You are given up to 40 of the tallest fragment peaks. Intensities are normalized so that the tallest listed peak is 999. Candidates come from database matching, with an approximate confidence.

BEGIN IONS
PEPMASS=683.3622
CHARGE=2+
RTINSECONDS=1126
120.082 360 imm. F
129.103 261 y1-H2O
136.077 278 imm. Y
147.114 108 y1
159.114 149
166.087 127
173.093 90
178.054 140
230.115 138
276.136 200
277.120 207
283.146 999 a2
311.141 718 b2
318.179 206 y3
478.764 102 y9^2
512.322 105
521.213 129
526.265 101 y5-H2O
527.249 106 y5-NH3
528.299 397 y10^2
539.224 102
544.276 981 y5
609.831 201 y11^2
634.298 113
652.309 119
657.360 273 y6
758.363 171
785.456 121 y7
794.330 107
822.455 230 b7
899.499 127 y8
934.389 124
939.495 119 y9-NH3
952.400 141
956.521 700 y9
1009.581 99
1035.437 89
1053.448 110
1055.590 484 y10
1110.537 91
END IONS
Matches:
1. FYVGNKLPEGNK [99%]
Molecular formula: C63H96N16O18; Calculated mass: 1364.7089 Da; Error: +0.7 ppm; Share of listed intensity explained: 73%; Bonds covered: 9 of 11; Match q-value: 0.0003; Measured neutral mass: 1364.710 Da; Order not shown by the fragments: P8-E9, G10-N11

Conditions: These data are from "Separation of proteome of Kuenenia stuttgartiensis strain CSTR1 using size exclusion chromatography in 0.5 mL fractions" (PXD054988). Organism of origin: Candidatus Kuenenia stuttgartensis. Sample details: run type: fraction series; strain: CSTR1; material: cell extract; extract: size exclusion fraction F3 (0.5 mL); fraction: F3. Proteolysis: trypsin. Setup: Orbitrap Fusion, HCD.